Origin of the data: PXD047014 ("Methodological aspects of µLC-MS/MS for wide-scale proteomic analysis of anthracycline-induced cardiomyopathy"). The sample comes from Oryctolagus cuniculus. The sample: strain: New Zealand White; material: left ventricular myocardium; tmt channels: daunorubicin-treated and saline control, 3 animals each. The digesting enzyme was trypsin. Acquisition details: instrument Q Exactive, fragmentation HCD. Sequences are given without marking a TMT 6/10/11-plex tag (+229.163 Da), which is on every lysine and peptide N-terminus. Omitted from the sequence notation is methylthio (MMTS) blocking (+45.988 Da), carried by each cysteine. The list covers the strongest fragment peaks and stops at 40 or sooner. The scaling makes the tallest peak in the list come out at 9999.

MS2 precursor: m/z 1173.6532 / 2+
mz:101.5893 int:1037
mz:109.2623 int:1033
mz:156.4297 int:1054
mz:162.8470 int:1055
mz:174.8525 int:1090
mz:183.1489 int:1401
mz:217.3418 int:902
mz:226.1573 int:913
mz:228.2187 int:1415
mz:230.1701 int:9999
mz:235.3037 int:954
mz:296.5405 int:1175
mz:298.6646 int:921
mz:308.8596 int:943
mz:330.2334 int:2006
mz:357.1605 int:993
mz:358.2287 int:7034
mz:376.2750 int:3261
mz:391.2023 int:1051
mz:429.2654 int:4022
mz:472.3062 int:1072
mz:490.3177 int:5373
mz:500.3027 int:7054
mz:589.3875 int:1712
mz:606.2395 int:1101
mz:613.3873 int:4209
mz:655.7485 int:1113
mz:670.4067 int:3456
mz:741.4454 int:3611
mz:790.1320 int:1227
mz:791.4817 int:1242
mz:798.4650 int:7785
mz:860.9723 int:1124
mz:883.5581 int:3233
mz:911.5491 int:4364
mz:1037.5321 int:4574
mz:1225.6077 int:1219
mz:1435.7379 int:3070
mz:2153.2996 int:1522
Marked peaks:
230.1701,cleaved tag
330.2334,a1
358.2287,b1
376.2750,y1
429.2654,b2
472.3062,a3
490.3177,y2
500.3027,b3
589.3875,y3
613.3873,b4
670.4067,b5
741.4454,b6
791.4817,y5
798.4650,b7
883.5581,a8
911.5491,b8
1037.5321,y7
1225.6077,y9
1435.7379,y11
ID: QAALGAGLPISTPCTTVNK - 0.99
Formula: C96[13C]8H178N24[15N]2O30S2; Theoretical neutral mass: 2345.2853 Da; Matched intensity: 78%; Observed mass: 2345.292 Da; Order not fixed by the main ion series: P9-I10, S11-T12, P13-C14